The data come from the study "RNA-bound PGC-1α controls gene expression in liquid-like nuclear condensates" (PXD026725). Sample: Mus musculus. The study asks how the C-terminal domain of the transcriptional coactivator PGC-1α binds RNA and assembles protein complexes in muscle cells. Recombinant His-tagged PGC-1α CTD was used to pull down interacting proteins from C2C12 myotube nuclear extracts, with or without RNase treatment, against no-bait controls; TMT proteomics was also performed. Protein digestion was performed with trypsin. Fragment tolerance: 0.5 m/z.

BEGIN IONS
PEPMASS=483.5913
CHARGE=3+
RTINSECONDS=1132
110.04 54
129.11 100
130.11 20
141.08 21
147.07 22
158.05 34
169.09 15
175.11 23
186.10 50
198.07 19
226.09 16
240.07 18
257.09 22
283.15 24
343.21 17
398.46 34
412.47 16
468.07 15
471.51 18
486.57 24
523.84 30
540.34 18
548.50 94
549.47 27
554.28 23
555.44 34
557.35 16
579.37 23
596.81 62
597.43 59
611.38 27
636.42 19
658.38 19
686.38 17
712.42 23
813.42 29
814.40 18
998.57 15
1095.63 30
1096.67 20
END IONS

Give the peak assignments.
175.11: y1, 343.21: y3, 554.28: y5, 611.38: y6, 712.42: y7, 813.42: y8, 471.51: y9++, 998.57: y10, 1095.63: y11, 548.50: y11++, 596.81: y12++, 186.10: b2, 257.09: b3, 129.11: b3++, 226.09: b5++, 636.42: b7, 169.09: b2-NH3, 240.07: b3-NH3, 158.05: a2, 398.46: y12+++ or y8-H2O++, 814.40: y8 13C, 1096.67: y11 13C

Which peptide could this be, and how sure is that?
{"NAAPPGKTTGPNPAR": "confident, 99%"}

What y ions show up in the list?
y1, y3, y5, y6, y7, y8, y9, y10, y11 and y12.

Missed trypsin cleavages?
No cut occurred after K7, so the count is 1.

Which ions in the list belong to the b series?
b2, b3, b5 and b7.

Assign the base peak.
The signal at m/z 129.11 corresponds to b3++, namely the first 3 residues (NAA), charge 2+.